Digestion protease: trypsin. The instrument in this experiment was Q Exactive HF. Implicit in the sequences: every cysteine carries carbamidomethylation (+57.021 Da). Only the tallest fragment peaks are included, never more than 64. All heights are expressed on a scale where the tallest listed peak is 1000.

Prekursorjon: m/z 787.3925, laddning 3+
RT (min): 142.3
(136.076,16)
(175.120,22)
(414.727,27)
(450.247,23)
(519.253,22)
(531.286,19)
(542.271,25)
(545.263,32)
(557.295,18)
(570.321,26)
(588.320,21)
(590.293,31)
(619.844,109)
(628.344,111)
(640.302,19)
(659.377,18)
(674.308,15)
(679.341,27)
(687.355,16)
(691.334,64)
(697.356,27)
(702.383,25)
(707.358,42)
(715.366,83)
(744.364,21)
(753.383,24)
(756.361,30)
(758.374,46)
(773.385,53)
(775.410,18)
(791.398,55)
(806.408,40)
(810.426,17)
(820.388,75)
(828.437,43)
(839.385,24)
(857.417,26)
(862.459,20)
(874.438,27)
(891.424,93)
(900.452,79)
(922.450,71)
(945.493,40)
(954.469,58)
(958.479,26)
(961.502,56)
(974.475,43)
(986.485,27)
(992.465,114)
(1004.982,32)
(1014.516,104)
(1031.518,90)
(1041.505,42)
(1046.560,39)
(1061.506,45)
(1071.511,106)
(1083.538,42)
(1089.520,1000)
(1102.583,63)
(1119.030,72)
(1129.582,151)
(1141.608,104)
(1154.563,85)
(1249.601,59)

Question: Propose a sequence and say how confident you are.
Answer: PASTSLSALADSAVPTAETAGEASR [confident]

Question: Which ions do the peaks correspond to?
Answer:
| m/z | ion |
|---|---|
| 175.120 | y1 |
| 519.253 | y5 |
| 545.263 | y11(2+) |
| 557.295 | b6 |
| 590.293 | y6 |
| 674.308 | y7-NH3 |
| 691.334 | y7 |
| 697.356 | b8-H2O |
| 715.366 | b8 |
| 820.388 | y8 |
| 891.424 | y9 |
| 992.465 | y10 |
| 1014.516 | b11 |
| 1071.511 | y11-H2O |
| 1083.538 | b12-H2O |
| 1089.520 | y11 |
| 1154.563 | b13-H2O |

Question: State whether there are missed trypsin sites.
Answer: No site was missed.

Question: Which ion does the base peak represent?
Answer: m/z 1089.520 is due to y11, that is, the last 11 residues (PTAETAGEASR), charge 1+.